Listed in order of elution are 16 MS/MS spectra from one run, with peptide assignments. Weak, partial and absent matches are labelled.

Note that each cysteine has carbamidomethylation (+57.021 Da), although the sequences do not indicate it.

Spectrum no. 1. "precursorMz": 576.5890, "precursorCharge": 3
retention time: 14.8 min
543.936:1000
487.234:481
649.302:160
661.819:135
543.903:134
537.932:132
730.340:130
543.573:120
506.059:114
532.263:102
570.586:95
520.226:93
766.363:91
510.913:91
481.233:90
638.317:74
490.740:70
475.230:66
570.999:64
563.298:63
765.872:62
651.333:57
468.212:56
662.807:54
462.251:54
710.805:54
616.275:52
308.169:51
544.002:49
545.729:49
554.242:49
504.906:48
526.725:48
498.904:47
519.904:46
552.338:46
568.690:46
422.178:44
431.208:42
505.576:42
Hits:
1) VAHSDKPGSTSTAS(ph)FR: 55%
2) VAHSDKPGSTS(ph)TASFR: 15%
3) VAHSDKPGSTST(ph)ASFR: 15%
Peaks accounted for, assuming the first: 308.169 (b3+), 431.208 (b9-H2O++), 490.740 (b10++), 543.573 (y15+++), 543.903 (y15+++ isotope), 543.936 (precursor-H3PO4+++), 545.729 (y10++), 563.298 (y5-H3PO4+), 570.586 (precursor-H2O+++), 638.317 (b6+), 661.819 (y13-H3PO4++), 710.805 (y13++), 730.340 (y14-H3PO4++), 765.872 (y15-H3PO4++)

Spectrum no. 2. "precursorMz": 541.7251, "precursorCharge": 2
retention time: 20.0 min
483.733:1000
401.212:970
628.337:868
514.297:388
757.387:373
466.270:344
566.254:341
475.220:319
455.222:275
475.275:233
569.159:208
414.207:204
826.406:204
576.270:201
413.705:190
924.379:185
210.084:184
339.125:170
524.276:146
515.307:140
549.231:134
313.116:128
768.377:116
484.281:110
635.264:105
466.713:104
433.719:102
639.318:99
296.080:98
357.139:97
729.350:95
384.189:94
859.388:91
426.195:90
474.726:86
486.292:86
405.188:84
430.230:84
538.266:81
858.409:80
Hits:
1) GTS(ph)ENLPER: 99%
Formula: C40H68N13O20P
Peaks accounted for: 357.139 (b4-H3PO4+), 384.189 (y3-NH3+), 401.212 (y3+), 413.705 (y7-H3PO4++), 514.297 (y4+), 569.159 (b5+), 628.337 (y5+), 757.387 (y6+), 826.406 (y7-H3PO4+), 924.379 (y7+)

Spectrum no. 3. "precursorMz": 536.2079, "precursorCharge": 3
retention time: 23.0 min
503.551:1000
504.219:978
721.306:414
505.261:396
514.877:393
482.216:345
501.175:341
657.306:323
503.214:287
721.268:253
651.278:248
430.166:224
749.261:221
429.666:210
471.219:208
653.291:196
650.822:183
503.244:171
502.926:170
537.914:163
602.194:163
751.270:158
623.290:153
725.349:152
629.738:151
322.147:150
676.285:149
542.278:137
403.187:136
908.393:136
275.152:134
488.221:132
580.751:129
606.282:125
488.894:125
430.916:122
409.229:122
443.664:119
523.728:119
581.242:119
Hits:
1) RYS(ph)DFHDFHM(ox)R: 75%
2) RY(ph)SDFHDFHM(ox)R: 10%
Peaks accounted for, assuming the first: 443.664 (b6++), 471.219 (y7-CH4SO++), 501.175 (b7++), 503.214 (y7++), 503.551 (precursor-H3PO4+++), 504.219 (b4-H3PO4+), 514.877 (precursor-CH4SO+++), 542.278 (y4-CH4SO+), 602.194 (b4+), 606.282 (y4+), 651.278 (b5-H3PO4+), 657.306 (y5-CH4SO+), 721.268 (a5+), 721.306 (y5+), 749.261 (b5+)

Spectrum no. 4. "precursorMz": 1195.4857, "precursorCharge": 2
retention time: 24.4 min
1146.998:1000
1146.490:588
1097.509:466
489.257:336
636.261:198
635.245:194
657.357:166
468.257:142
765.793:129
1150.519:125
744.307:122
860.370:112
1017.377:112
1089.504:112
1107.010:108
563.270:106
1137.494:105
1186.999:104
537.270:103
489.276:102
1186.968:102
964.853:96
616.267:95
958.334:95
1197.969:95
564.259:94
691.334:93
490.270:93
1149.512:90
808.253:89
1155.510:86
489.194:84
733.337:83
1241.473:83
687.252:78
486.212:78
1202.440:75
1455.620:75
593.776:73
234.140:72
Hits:
1) RES(ph)IS(ph)PQPADSACSSPAPSTGK: 90%
Formula: C90H150N28O42P2S
Peaks accounted for: 468.257 (b4-H3PO4+), 489.257 (y5+), 635.245 (b5-H3PO4+), 657.357 (y7+), 860.370 (b7-H3PO4+), 958.334 (b7+), 1146.490 (precursor-H3PO4++), 1146.998 (precursor-H3PO4++ isotope), 1149.512 (y12+), 1150.519 (y12+ isotope), 1186.968 (precursor-NH3++), 1241.473 (b10+)

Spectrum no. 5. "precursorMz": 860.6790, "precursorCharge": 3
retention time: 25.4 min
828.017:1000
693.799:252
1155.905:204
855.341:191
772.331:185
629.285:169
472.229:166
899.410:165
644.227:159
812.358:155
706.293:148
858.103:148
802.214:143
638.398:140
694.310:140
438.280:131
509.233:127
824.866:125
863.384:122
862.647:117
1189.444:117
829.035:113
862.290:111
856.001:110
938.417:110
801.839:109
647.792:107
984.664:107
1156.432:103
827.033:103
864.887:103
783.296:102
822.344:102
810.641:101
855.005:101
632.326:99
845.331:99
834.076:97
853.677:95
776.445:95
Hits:
1) RLPALSHS(ph)EGEEDEDEEEDEGK: 85%
2) RLPALS(ph)HSEGEEDEDEEEDEGK: 5%
Formula: C100H155N28O50P
Peaks accounted for, assuming the first: 438.280 (b4+), 629.285 (b11++), 638.398 (b6+), 693.799 (b12++), 706.293 (y6+), 828.017 (precursor-H3PO4+++), 855.005 (precursor-NH3+++), 855.341 (precursor-NH3+++ isotope), 1155.905 (y20++)

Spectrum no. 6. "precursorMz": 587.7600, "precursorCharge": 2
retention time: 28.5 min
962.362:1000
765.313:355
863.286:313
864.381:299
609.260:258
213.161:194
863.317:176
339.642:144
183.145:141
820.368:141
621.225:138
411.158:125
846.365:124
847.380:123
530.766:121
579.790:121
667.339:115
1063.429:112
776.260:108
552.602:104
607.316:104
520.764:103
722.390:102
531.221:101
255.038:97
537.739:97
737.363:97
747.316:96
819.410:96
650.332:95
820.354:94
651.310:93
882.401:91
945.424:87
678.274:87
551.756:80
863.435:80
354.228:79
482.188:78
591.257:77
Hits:
1) LVVSS(ph)PTS(ph)PK: 95%
Formula: C45H81N11O21P2
Peaks accounted for: 213.161 (b2+), 255.038 (internal SS(ph)), 339.642 (y6-H3PO4++), 411.158 (y3+), 531.221 (y9++), 591.257 (y5-H2O+), 609.260 (y5+), 678.274 (y6-H3PO4+), 765.313 (y7-H3PO4+), 776.260 (y6+), 863.286 (y7+), 864.381 (y8-H3PO4+), 962.362 (y8+)

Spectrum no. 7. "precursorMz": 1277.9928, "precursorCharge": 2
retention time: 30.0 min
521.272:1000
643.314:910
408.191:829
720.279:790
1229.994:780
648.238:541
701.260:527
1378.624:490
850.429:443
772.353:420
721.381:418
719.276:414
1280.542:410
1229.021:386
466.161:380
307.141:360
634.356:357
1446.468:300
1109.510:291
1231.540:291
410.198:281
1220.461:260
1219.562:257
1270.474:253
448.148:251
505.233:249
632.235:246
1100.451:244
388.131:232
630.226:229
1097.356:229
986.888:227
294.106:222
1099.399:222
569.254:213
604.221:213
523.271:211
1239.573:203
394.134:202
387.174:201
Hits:
1) GGSCSQAACSNS(ph)AQGSDESLITCK: 55%
2) GGSCSQAACS(ph)NSAQGSDESLITCK: 30%
Peaks accounted for, assuming the first: 307.141 (y2+), 408.191 (y3+), 521.272 (y4+), 630.226 (b7-H2O+), 634.356 (y5+), 648.238 (b7+), 701.260 (b8-H2O+), 719.276 (b8+), 721.381 (y6+), 850.429 (y7+), 1109.510 (y10+), 1219.562 (y11-H2O+), 1446.468 (b14+)

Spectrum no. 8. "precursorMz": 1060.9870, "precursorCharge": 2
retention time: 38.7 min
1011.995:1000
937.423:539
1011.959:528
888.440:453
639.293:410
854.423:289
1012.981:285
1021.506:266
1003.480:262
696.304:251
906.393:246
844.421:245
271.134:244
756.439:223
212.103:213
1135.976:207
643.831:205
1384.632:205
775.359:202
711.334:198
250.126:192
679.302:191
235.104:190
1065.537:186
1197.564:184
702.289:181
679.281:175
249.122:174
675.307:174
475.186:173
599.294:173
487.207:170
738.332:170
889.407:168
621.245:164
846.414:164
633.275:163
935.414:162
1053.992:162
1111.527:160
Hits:
1) TFSESSVWSQQSSRPS(ph)LK: 60%
2) TFSESSVWSQQSS(ph)RPSLK: 20%
3) TFSESSVWSQQS(ph)SRPSLK: 10%
Peaks accounted for, assuming the first: 249.122 (b2+), 599.294 (y10++), 621.245 (b6-H2O+), 738.332 (b7+), 756.439 (y7-H3PO4+), 844.421 (y15-H3PO4++), 854.423 (y7+), 906.393 (b8-H2O+), 1011.995 (precursor-H3PO4++), 1197.564 (y10+)

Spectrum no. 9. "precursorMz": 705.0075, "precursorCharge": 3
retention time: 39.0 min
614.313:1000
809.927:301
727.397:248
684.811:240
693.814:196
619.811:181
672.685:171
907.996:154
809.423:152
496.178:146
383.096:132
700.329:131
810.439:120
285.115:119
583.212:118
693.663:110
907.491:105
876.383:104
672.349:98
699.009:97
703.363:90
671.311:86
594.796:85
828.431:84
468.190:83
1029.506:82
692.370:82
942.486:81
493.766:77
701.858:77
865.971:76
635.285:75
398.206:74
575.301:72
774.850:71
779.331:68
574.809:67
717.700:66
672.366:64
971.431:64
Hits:
1) S(ph)NTISKPYISNTLPSDAPK: 60%
2) SNT(ph)ISKPYISNTLPSDAPK: 35%
Peaks accounted for, assuming the first: 285.115 (b3-H3PO4+), 383.096 (b3+), 398.206 (b4-H3PO4+), 493.766 (b9-H3PO4++), 496.178 (b4+), 583.212 (b5+), 614.313 (y6+), 672.349 (precursor-H3PO4+++), 672.685 (precursor-H3PO4+++ isotope), 684.811 (b12-H2O++), 693.814 (b12++), 699.009 (precursor-H2O+++), 701.858 (y13++), 727.397 (y7+), 809.423 (y15++), 810.439 (y8-H2O+), 828.431 (y8+), 865.971 (y16++), 907.491 (y17-H2O++), 907.996 (y17-NH3++), 942.486 (y9+), 971.431 (b8+), 1029.506 (y10+)

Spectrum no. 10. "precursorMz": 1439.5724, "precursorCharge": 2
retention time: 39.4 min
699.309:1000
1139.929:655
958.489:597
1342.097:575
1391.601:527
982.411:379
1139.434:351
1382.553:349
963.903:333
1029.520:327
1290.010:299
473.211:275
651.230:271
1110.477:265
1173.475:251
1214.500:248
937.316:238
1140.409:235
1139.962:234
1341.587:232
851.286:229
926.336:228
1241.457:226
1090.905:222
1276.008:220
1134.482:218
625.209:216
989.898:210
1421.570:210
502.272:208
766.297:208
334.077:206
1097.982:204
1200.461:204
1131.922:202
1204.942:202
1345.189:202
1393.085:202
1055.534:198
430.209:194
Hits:
1) VIGQDHDFSES(ph)S(ph)EEEAPAEASSGALR: 25%
2) VIGQDHDFS(ph)ESS(ph)EEEAPAEASSGALR: 25%
3) VIGQDHDFS(ph)ES(ph)SEEEAPAEASSGALR: 10%
Peaks accounted for, assuming the first: 958.489 (y10+), 982.411 (b9-NH3+), 1029.520 (y11+), 1110.477 (b10-H2O+), 1139.434 (b21-H3PO4++), 1139.929 (b21-H3PO4++ isotope)

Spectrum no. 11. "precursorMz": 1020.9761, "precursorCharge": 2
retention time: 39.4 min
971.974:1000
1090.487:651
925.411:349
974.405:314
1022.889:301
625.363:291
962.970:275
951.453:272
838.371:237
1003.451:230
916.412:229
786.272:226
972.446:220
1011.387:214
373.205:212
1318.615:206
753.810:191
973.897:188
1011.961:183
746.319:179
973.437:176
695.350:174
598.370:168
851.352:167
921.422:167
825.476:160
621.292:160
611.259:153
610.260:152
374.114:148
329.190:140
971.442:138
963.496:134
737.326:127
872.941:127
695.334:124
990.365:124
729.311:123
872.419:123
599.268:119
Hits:
1) LS(ph)KSNIDISSGLEDEEPK: 50%
2) LSKS(ph)NIDISSGLEDEEPK: 35%
Peaks accounted for, assuming the first: 373.205 (y3+), 599.268 (y5-H2O+), 610.260 (b5+), 625.363 (b6-H3PO4+), 746.319 (y6+), 838.371 (b7+), 872.419 (y16-NH3++), 916.412 (y8+), 951.453 (b8+), 971.974 (precursor-H3PO4++), 1003.451 (y9+), 1011.961 (precursor-H2O++), 1090.487 (y10+), 1318.615 (y12+)

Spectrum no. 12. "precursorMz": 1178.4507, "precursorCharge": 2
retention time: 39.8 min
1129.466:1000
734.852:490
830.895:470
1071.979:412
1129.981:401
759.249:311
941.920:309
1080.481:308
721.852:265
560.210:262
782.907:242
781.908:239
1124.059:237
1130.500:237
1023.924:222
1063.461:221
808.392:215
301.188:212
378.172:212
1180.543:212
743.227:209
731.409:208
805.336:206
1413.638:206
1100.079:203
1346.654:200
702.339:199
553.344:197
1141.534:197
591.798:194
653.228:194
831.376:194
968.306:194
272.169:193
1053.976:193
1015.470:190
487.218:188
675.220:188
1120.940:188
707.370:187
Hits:
1) DSGNWDTS(ph)GSELS(ph)EGELEKR: 20%
2) DSGNWDTSGS(ph)ELS(ph)EGELEKR: 15%
3) DSGNWDT(ph)SGSELS(ph)EGELEKR: 10%
4) DSGNWDTS(ph)GS(ph)ELSEGELEKR: 5%
Peaks accounted for, assuming the first: 560.210 (b5+), 731.409 (y6+), 759.249 (b7-NH3+), 1120.940 (y19++), 1129.466 (precursor-H3PO4++), 1413.638 (y12+)

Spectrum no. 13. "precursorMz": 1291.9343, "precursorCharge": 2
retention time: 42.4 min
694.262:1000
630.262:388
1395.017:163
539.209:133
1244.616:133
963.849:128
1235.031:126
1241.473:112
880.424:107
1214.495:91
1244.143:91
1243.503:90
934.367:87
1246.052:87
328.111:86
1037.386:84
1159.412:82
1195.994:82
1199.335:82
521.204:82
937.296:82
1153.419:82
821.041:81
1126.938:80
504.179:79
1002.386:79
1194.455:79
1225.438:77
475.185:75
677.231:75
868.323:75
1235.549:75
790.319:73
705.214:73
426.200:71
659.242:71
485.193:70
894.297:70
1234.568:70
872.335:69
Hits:
1) SNSSYLGS(ph)DEMGS(ph)GDELPCDM(ox)R: 45%
2) S(ph)NSSYLGSDEMGS(ph)GDELPCDM(ox)R: 5%
Peaks accounted for, assuming the first: 521.204 (b5-H2O+), 539.209 (b5+), 630.262 (y5-CH4SO+), 677.231 (y5-NH3+), 694.262 (y5+), 790.319 (y6-NH3+)

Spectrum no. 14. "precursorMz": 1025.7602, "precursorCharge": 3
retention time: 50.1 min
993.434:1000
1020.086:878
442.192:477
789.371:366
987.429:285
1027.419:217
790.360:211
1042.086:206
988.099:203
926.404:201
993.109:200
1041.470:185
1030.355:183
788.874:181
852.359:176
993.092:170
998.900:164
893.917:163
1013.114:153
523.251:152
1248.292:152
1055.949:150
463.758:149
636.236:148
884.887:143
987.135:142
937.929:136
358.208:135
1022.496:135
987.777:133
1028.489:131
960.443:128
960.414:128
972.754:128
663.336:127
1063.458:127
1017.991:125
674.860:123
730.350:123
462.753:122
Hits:
1) SSMSSCGSSGYFSSSPTLSSS(ph)PPVLCNPK: 25%
2) SSMSSCGSSGYFSSSPTLS(ph)SSPPVLCNPK: 15%
3) SSMSSCGSSGYFSSSPTLSS(ph)SPPVLCNPK: 10%
Peaks accounted for, assuming the first: 358.208 (y3+), 462.753 (y8++), 788.874 (y14++), 993.109 (precursor-H3PO4+++), 1020.086 (precursor-NH3+++)

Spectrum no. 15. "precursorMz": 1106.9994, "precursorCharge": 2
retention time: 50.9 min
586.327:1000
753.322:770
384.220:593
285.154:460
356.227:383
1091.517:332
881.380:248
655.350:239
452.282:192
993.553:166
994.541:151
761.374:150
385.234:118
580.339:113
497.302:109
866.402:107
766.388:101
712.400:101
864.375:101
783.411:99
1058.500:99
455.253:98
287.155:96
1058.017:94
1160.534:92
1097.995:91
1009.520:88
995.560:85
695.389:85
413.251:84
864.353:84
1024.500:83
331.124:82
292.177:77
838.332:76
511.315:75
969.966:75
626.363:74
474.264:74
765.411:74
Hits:
1) GLNVIGASDQS(ph)PLQS(ph)PSNLR: 80%
2) GLNVIGAS(ph)DQSPLQS(ph)PSNLR: 5%
Peaks accounted for, assuming the first: 285.154 (b3+), 331.124 (internal SDQ), 356.227 (a4+), 384.220 (b4+), 497.302 (b5+), 586.327 (y5+), 655.350 (y6-H3PO4+), 712.400 (b8+), 753.322 (y6+), 783.411 (y7-H3PO4+), 864.353 (y7-NH3+), 866.402 (y16-H3PO4++), 881.380 (y7+), 1024.500 (b11-H3PO4+), 1058.017 (precursor-H3PO4++), 1091.517 (y9+), 1097.995 (precursor-H2O++), 1160.534 (y10-H3PO4+)

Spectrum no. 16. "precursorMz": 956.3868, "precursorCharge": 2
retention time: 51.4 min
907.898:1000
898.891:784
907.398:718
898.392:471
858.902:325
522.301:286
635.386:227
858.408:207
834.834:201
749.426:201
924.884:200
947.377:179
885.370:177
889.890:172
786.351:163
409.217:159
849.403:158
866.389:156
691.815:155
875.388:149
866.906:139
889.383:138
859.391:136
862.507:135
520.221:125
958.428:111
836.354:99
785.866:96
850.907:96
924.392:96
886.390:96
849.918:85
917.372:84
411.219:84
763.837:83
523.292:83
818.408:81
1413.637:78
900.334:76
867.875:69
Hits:
1) DQSTS(ph)M(ox)S(ph)HINLLFSR: 80%
2) DQS(ph)TSM(ox)S(ph)HINLLFSR: 10%
Peaks accounted for, assuming the first: 409.217 (y3+), 522.301 (y4+), 635.386 (y5+), 691.815 (y11-H3PO4++), 749.426 (y6+), 785.866 (y13-H3PO4++), 834.834 (y13++), 862.507 (y7+), 907.398 (precursor-H3PO4++), 907.898 (precursor-H3PO4++ isotope), 947.377 (precursor-H2O++)

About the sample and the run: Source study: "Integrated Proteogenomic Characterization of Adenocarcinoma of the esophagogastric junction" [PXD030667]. The biological source of the sample is Homo sapiens. Tissue ground in liquid nitrogen, Triton X-100 lysis, TCA precipitation, trypsin digestion; IMAC phosphopeptide enrichment for phosphoproteome; nanoElute nanoLC on 25 cm C18 column, timsTOF Pro in PASEF mode. Proteins were digested with trypsin.